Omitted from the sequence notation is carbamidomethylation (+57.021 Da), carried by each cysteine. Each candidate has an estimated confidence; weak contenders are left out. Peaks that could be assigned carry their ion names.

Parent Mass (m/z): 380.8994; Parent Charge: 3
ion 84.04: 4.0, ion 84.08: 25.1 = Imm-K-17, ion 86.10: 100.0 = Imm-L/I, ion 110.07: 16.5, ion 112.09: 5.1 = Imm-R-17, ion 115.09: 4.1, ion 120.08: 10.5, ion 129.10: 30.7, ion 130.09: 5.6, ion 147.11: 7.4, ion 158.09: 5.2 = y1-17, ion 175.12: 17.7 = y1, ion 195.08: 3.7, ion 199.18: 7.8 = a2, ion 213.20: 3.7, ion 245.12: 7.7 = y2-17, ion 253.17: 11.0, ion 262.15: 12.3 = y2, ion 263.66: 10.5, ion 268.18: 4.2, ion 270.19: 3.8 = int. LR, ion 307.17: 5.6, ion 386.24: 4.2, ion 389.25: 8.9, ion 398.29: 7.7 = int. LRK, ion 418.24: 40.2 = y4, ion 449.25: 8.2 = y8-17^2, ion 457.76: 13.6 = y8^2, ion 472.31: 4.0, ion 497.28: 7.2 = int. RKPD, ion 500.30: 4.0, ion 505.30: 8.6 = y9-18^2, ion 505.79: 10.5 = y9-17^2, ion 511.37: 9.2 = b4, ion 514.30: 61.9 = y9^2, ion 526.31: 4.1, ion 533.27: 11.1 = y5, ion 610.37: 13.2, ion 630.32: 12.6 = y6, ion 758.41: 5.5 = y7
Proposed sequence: ILRKPDGVSR
Conf.: 99%
Formula: C49H89N17O14
Calculated mass: 1139.6775 Da
Matched intensity: 71%
Backbone bonds with an ion: 8 of 9
Measured neutral mass: 1139.676 Da
Order taken from the database: G7-V8

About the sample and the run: Sample from Dreissena polymorpha. The proteins underwent trypsin digestion. Acquisition was done on Q Exactive.